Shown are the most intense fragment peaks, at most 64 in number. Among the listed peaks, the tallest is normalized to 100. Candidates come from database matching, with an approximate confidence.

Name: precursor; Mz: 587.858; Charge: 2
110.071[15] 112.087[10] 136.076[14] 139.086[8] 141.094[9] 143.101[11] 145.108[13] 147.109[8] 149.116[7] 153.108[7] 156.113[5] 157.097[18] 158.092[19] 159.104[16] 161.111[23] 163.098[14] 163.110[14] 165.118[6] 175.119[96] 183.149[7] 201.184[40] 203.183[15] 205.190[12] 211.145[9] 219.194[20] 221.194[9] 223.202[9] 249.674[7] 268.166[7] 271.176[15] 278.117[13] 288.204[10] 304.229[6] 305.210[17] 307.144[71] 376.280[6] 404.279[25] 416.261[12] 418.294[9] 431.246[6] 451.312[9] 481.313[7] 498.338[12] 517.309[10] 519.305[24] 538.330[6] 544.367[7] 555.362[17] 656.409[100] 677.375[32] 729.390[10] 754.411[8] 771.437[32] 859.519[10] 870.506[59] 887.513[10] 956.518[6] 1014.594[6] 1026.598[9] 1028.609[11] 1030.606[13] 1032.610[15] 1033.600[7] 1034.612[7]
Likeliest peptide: [+304.2054]-VDTGPLLR (99%)
Theoretical neutral mass: 1173.7024 Da | Matched intensity: 45% | Backbone bonds with an ion: 6 of 7 | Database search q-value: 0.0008 | Protein match: DNA-directed RNA polymerase subunit (PHATRDRAFT_15555, B7G9I2) | Protein positions: 1363-1370 | Organism: Phaeodactylum tricornutum | Observed mass: 1173.701 Da | Residues the ladder does not order: P5-L6
Peak labels:
110.071[15](unassigned) 112.087[10](imm. R-NH3) 136.076[14](unassigned) 139.086[8](unassigned) 141.094[9](unassigned) 143.101[11](unassigned) 145.108[13](unassigned) 147.109[8](unassigned) 149.116[7](unassigned) 153.108[7](unassigned) 156.113[5](unassigned) 157.097[18](unassigned) 158.092[19](y1-NH3) 159.104[16](unassigned) 161.111[23](unassigned) 163.098[14](unassigned) 163.110[14](unassigned) 165.118[6](unassigned) 175.119[96](y1) 183.149[7](internal-PL-CO) 201.184[40](unassigned) 203.183[15](unassigned) 205.190[12](unassigned) 211.145[9](internal-PL) 219.194[20](unassigned) 221.194[9](unassigned) 223.202[9](unassigned) 249.674[7](y4^2+) 268.166[7](internal-GPL) 271.176[15](y2-NH3) 278.117[13](unassigned) 288.204[10](y2) 304.229[6](unassigned) 305.210[17](intact tag) 307.144[71](unassigned) 376.280[6](unassigned) 404.279[25](b1) 416.261[12](unassigned) 418.294[9](unassigned) 431.246[6](unassigned) 451.312[9](unassigned) 481.313[7](y4-NH3) 498.338[12](y4) 517.309[10](unassigned) 519.305[24](b2) 538.330[6](y5-NH3) 544.367[7](unassigned) 555.362[17](y5) 656.409[100](y6) 677.375[32](b4) 729.390[10](unassigned) 754.411[8](y7-NH3) 771.437[32](y7) 859.519[10](a6) 870.506[59](unassigned) 887.513[10](b6) 956.518[6](unassigned) 1014.594[6](unassigned) 1026.598[9](unassigned) 1028.609[11](unassigned) 1030.606[13](unassigned) 1032.610[15](unassigned) 1033.600[7](unassigned) 1034.612[7](unassigned)

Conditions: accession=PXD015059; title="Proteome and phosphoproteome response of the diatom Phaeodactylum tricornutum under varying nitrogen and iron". Organism: Phaeodactylum tricornutum. Experimental condition: material: cells. Digest: trypsin. Acquisition instrument: LTQ Orbitrap Velos.